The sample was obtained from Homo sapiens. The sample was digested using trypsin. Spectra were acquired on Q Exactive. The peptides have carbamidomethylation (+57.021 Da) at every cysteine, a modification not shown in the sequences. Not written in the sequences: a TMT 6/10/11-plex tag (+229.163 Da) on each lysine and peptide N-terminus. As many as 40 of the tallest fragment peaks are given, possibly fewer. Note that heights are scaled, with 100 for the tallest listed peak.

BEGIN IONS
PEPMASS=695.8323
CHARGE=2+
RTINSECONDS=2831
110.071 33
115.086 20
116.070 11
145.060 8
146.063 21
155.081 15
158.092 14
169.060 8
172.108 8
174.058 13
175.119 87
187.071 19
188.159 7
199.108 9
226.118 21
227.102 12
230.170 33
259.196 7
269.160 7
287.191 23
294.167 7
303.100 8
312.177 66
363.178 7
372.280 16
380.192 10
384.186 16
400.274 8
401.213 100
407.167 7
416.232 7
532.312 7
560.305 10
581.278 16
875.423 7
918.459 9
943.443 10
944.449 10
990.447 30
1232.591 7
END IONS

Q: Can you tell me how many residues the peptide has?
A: Residues: 12.

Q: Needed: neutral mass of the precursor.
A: 1389.650 Da, from (m/z − 1.00728) × 2.

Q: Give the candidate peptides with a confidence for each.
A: GICSGGGGDPER
Match probability: 0.99

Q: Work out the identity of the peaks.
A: 175.119 y1; 401.213 y3; 287.191 b1; 400.274 b2; 560.305 b3; 875.423 b8; 990.447 b9; 158.092 y1-NH3; 384.186 y3-NH3; 259.196 a1; 372.280 a2; 532.312 a3; 145.060 internal SG; 199.108 internal PE-CO; 227.102 internal PE; 230.170 intact tag

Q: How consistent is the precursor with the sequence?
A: Theoretical m/z 695.8328; mass error -0.7 ppm.

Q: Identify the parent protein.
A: Tumor necrosis factor receptor superfamily member 10B (TNFRSF10B, O14763), residues 246 to 257.

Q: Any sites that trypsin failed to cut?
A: Missed cleavages: none.

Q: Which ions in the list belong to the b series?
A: b1, b2, b3, b8 and b9.